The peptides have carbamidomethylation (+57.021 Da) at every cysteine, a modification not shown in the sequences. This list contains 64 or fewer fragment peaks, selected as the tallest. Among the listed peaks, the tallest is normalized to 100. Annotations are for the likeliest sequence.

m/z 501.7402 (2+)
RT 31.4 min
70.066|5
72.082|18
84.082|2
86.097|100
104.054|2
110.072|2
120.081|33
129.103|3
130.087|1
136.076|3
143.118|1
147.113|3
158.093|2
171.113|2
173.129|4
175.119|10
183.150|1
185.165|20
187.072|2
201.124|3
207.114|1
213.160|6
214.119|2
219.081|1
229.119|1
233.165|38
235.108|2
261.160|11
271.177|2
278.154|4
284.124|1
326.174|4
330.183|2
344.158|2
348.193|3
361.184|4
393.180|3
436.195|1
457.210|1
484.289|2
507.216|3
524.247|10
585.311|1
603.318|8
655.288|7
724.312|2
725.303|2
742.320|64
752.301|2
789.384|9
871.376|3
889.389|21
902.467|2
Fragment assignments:
m/z 175.119: y1+
m/z 361.184: y3+
m/z 524.247: y4+
m/z 655.288: y5+
m/z 742.320: y6+
m/z 889.389: y7+
m/z 261.160: b2+
m/z 348.193: b3+
m/z 158.093: y1-NH3+
m/z 344.158: y3-NH3+
m/z 507.216: y4-NH3+
m/z 724.312: y6-H2O+
m/z 871.376: y7-H2O+
m/z 436.195: y7-H2O++
m/z 330.183: b3-H2O+
m/z 233.165: a2+
m/z 187.072: int(GE)
m/z 207.114: int(FS-CO)
m/z 219.081: int(SM)
m/z 235.108: int(FS)
m/z 86.097: L/I immonium
m/z 104.054: M immonium
m/z 120.081: F immonium
m/z 136.076: Y immonium
Ranked matches:
1. IFSMYGER: 99%
Theoretical neutral mass: 1001.4641 Da
Mass error: +1.8 ppm
Cleavages seen: 6 of 7
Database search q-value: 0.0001
Protein: Aminotransferase (GPY51_22865, A0A6L9JV36)
Position in protein: 248-255
Measured neutral mass: 1001.466 Da
Residues the ladder does not order: G6-E7

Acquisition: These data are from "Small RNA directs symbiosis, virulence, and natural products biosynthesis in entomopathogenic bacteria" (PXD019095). Source species: Photorhabdus laumondii. The protease here was trypsin. Data acquired on Q Exactive.